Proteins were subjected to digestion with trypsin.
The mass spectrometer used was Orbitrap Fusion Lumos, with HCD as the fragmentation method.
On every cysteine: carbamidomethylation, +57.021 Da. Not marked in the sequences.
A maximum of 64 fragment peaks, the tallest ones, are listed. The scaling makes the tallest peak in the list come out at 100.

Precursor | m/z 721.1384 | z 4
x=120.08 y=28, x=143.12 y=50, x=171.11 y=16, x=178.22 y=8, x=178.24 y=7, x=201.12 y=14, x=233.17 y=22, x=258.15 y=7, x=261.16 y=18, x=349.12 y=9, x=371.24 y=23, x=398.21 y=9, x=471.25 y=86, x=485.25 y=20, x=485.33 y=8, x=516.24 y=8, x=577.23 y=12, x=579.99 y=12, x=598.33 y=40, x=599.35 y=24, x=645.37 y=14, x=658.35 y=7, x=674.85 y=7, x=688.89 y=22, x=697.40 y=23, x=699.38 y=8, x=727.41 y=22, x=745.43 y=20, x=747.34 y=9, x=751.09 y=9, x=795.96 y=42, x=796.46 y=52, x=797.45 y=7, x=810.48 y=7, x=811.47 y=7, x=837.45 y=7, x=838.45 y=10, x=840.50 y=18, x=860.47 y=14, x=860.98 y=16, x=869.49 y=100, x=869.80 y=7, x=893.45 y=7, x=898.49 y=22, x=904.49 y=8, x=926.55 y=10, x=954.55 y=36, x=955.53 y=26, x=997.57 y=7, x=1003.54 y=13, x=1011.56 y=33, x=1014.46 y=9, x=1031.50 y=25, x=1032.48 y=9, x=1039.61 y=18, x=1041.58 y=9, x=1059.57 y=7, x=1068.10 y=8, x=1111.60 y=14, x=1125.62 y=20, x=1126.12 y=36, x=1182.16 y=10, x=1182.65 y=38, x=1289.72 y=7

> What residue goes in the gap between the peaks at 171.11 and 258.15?
Gap: 87.04 | Match: serine (S) | Residue mass: 87.03

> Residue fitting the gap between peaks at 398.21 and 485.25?
Between the peaks lies a gap of 87.04, matching serine (S), for which the residue mass is 87.03.

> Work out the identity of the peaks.
ion	m/z
y2 +NK	261.16
y3 +H	398.21
y4 +S	485.25
y5 +L	598.33
y6 +V	697.40
y7 +L	810.48
y9 +TQ	1039.61
y11 +HI	1289.72
y11++	645.37
y12++ +S	688.89
y13++ +L	745.43
y14++ +T	795.96
y15++ +F	869.49
y15+++	579.99
y17++ +GL	954.55
y18++ +N	1011.56
y19++ +I	1068.10
y20++ +D	1125.62
y21++ +L	1182.16
y22+++ +M(ox)	837.45
y24+++ +SN	904.49
b2 +GI	171.11
b3 +S	258.15
b7	747.34
b10 +ING	1031.50
y15-H2O++	860.47
y15-NH3++	860.98
y19-NH3++	1059.57
b10-NH3	1014.46
a2	143.12
int SNM(ox)	349.12
imm(F)	120.08
y14++ isotope	796.46
y20++ isotope	1126.12

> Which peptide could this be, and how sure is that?
GISNM(ox)LDINGLFTLSHITQLVLSHNK [0.99]
Likely interfering peptide: VTNETLTLTFTVLQDIPVR [z=3] - b2 201.12, y3 371.24, y5 599.35, b6 658.35, y6 727.41, y7 840.50